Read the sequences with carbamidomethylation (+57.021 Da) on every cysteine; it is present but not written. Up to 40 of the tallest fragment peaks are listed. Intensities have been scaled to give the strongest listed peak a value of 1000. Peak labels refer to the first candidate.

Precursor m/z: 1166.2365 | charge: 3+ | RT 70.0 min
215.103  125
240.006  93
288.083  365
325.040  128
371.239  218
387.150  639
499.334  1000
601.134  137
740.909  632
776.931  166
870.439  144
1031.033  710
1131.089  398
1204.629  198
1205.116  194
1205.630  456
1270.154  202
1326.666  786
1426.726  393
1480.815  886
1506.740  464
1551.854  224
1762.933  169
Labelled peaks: 371.239 [y3 +PVR], 499.334 [y4 +K], 1480.815 [y13], 740.909 [y13^2+], 1551.854 [y14 +A], 1031.033 [y19^2+], 1131.089 [y21^2+ +SI], 1204.629 [y22^2+ +F], 215.103 [b2 +VD], 387.150 [b4 +GD], 288.083 [int DGD]
Best candidate: VDGDVCSLNEFSITGSTYAPEGEVLKNDKPVR 90%
PTMs: only the fixed ones
Elemental formula: C150H238N40O54S
Calculated mass: 3495.6828 Da
Precursor error: +1.4 ppm
Matched intensity: 62%
Backbone bonds with an ion: 9 of 31
Measured neutral mass: 3495.688 Da
Order not shown by the fragments: V1-D2, G3-D4, V5-E10, S12-I13, T14-Y18, P20-D28, P30-R32

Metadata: organism=Mus musculus. Laser microdissection of type I and II soleus fiber sarcoplasm; formic acid lysis, reduction/alkylation, tryptic digestion; ~200 ng peptides on UltiMate 3000 nano LC coupled to Q Exactive, label-free DDA; Mascot search, spectral counting. Proteins were digested with trypsin. Instrument of acquisition: Q Exactive.